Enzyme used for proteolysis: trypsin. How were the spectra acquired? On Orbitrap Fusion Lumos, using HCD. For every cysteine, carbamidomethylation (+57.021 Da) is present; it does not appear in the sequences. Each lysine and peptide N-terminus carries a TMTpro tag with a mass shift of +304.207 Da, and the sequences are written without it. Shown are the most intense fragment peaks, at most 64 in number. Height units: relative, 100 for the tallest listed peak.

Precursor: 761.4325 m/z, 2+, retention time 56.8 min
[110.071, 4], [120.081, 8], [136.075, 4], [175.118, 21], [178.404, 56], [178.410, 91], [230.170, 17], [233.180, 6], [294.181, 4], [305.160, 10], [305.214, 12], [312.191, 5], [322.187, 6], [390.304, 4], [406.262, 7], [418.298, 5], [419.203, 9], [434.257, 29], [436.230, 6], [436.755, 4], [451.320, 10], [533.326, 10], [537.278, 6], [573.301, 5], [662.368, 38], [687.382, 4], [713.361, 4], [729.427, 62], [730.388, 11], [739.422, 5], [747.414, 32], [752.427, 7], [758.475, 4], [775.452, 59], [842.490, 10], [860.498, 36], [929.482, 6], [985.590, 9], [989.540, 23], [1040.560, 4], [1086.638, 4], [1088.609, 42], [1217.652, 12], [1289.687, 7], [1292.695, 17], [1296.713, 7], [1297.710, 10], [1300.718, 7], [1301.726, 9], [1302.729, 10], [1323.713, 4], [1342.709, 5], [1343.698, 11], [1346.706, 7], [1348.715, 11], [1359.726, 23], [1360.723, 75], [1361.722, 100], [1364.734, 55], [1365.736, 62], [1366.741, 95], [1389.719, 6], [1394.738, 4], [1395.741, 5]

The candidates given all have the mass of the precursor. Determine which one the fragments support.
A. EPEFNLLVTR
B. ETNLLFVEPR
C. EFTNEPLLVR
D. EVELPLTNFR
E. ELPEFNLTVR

Answer: D
Matches (b and y ions) = 3 for A, 3 for B, 3 for C, 14 for D and 3 for E.

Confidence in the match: confident, 99%
Peak annotations: 120.081 [imm F], 175.118 [y1], 294.181 [internal PLT-H2O], 305.160 [y2-NH3], 305.214 [whole tag], 312.191 [internal PLT], 322.187 [y2], 406.262 [a1], 419.203 [y3-NH3], 434.257 [b1], 436.230 [y3], 533.326 [b2], 537.278 [y4], 573.301 [internal PLTNF], 662.368 [b3], 730.388 [y6-NH3], 747.414 [y6], 752.427 [parent-H2O^2], 775.452 [b4], 842.490 [y7-H2O], 860.498 [y7], 985.590 [b6], 989.540 [y8], 1086.638 [b7], 1088.609 [y9]